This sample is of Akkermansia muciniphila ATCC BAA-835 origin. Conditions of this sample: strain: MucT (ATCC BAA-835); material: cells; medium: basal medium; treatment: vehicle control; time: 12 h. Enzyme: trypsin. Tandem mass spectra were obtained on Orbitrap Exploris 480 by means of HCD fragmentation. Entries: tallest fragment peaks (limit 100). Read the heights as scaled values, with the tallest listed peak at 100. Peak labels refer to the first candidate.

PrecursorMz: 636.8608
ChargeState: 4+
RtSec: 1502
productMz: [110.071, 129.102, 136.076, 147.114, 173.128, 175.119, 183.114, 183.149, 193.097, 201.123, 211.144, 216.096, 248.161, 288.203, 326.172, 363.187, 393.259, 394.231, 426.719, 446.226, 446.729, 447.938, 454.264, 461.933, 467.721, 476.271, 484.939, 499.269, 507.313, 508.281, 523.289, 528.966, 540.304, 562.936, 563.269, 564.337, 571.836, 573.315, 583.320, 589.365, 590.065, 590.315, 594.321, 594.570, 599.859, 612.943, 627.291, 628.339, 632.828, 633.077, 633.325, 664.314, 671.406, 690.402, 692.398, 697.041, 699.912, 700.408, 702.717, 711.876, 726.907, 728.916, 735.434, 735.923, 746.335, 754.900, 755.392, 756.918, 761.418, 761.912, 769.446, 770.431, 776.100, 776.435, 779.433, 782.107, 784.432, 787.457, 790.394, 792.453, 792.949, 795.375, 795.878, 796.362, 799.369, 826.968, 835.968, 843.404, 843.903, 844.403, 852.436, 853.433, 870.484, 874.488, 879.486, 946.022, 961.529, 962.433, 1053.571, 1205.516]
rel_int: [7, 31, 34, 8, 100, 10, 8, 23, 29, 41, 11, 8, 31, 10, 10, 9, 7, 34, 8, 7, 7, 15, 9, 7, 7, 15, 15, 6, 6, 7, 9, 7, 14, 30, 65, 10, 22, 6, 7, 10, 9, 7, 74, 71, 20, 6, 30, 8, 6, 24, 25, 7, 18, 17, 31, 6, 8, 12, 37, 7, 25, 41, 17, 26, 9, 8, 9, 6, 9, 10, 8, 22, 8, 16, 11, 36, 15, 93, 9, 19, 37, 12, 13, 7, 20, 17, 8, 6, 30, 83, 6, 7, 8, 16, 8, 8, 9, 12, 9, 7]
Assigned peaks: 147.11 -> y(1), 248.16 -> y(2), 363.19 -> y(3), 476.27 -> y(4), 690.40 -> y(6), 787.46 -> y(7), 394.23 -> y(7)++, 874.49 -> y(8), 961.53 -> y(9), 946.02 -> y(18)++, 782.11 -> y(22)+++, 201.12 -> b(2), 699.91 -> b(13)++, 735.43 -> b(14)++, 792.45 -> b(15)++, 835.97 -> b(16)++, 879.49 -> b(17)++, 129.10 -> y(1)-H2O, 769.45 -> y(7)-H2O, 770.43 -> y(7)-NH3, 183.11 -> b(2)-H2O, 508.28 -> b(5)-H2O, 826.97 -> b(16)-H2O++, 870.48 -> b(17)-H2O++, 173.13 -> a(2), 326.17 -> internal-PLD, 454.26 -> internal-PLDK, 540.30 -> internal-PTILD, 110.07 -> imm. H, 700.41 -> b(13)++ M+1
Rank 1: SIPLDKHGRIPLAANSSPTILDTK
Confidence in the match: 0.99
Lower-ranked matches: none found
PTMs: none
Monoisotopic mass: 2543.4071 Da
Mass error: +2.7 ppm
Share of listed intensity explained: 34%
Protein: CHASE2 domain-containing protein (Amuc_1698, B2UM72)
Location: 268-291
Order not shown by the fragments: S1-I2, P3-K6, H7-A13, T19-I20